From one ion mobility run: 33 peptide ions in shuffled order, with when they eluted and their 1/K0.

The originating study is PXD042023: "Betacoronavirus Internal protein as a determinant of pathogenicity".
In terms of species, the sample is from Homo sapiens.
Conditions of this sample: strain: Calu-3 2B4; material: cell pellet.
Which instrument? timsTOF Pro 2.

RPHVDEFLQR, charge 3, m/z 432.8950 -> 1/K0 0.745, RT 19.1 min
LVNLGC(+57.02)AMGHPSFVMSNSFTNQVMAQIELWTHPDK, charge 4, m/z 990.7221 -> 1/K0 1.168, RT 55.2 min
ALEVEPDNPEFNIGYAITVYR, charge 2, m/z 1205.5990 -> 1/K0 1.280, RT 50.0 min
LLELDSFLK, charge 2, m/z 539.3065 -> 1/K0 0.878, RT 47.2 min
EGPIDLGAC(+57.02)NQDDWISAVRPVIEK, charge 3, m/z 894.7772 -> 1/K0 1.075, RT 46.6 min
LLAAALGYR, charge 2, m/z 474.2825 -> 1/K0 0.851, RT 32.5 min
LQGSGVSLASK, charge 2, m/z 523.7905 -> 1/K0 0.839, RT 17.7 min
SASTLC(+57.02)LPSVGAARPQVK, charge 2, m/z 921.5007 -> 1/K0 1.176, RT 32.2 min
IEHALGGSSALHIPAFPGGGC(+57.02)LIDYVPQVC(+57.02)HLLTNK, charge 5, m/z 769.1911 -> 1/K0 1.022, RT 50.9 min
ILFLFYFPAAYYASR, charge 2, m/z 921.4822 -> 1/K0 1.137, RT 57.1 min
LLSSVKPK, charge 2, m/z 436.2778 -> 1/K0 0.816, RT 11.7 min
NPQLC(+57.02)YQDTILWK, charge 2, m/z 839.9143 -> 1/K0 1.093, RT 41.6 min
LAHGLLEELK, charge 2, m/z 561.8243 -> 1/K0 0.916, RT 30.0 min
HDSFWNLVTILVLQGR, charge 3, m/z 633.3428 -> 1/K0 0.924, RT 56.1 min
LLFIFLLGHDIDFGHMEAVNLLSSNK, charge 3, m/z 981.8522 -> 1/K0 1.098, RT 56.2 min
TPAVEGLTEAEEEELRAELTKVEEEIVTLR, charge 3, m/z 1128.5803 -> 1/K0 1.309, RT 55.8 min
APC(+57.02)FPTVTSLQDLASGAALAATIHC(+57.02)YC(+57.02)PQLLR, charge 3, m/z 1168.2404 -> 1/K0 1.312, RT 54.7 min
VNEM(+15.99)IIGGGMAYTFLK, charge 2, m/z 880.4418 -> 1/K0 1.120, RT 45.1 min
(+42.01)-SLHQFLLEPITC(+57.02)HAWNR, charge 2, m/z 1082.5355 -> 1/K0 1.288, RT 46.2 min
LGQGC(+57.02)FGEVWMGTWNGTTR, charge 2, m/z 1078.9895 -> 1/K0 1.201, RT 46.0 min
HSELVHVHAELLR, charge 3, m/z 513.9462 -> 1/K0 0.834, RT 22.6 min
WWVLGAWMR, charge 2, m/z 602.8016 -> 1/K0 0.909, RT 52.1 min
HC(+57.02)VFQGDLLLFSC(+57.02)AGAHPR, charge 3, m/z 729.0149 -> 1/K0 1.010, RT 40.3 min
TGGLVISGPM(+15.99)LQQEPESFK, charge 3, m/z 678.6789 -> 1/K0 0.900, RT 46.9 min
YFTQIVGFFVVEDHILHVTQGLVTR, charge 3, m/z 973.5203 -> 1/K0 1.108, RT 55.9 min
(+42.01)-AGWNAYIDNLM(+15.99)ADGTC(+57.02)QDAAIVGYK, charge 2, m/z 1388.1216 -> 1/K0 1.366, RT 52.1 min
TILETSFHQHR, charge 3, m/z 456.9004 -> 1/K0 0.736, RT 17.5 min
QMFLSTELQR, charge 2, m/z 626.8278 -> 1/K0 0.934, RT 35.5 min
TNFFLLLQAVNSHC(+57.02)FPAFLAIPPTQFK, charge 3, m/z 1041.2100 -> 1/K0 1.063, RT 57.4 min
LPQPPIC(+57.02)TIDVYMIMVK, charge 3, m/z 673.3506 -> 1/K0 0.895, RT 53.2 min
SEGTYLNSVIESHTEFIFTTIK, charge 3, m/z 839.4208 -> 1/K0 0.961, RT 50.3 min
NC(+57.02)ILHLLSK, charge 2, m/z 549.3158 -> 1/K0 0.910, RT 42.5 min
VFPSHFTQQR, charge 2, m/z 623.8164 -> 1/K0 0.940, RT 18.0 min